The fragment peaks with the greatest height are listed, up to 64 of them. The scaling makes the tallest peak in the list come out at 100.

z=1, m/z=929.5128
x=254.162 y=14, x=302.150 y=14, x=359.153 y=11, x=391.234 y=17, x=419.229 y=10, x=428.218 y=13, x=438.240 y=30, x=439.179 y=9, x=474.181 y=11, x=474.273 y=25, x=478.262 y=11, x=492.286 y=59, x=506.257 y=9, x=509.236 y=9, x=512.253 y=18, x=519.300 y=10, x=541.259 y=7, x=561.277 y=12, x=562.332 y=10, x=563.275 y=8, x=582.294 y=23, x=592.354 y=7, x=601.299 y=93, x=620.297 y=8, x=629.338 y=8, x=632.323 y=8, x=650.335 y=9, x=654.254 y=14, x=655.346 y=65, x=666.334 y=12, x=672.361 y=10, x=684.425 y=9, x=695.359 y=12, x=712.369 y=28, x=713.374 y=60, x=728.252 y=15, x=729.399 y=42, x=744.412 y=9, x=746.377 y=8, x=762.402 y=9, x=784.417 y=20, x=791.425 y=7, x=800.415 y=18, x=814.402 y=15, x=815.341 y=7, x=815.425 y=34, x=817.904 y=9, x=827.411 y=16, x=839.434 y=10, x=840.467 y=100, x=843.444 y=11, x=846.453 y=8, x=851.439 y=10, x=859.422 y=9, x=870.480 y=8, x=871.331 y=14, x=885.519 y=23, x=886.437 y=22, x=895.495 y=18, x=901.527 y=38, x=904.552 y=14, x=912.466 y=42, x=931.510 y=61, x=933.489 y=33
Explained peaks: 438.240 is y4, 601.299 is y5 +Y, 729.399 is y6 +K, 492.286 is b4, 655.346 is b5 +Y, 712.369 is b6 +G, 840.467 is b7 +K, 474.273 is b4-H2O, 391.234 is internal VKY, 512.253 is internal KYYG
ID: TVKYYGKA [almost certain, 99%]
Elemental formula: C44H68N10O12 | Calculated mass: 928.5018 Da | Bonds covered: 6 of 7 | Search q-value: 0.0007 | From protein: Xaa-Arg dipeptidase (PM20D2, Q8IYS1) | Residues: 207-214 | Measured neutral mass: 928.506 Da | Residues the ladder does not order: T1-V2

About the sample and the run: Origin (species): Homo sapiens. Digestion protocol: none (no protease). These spectra were measured on timsTOF SCP.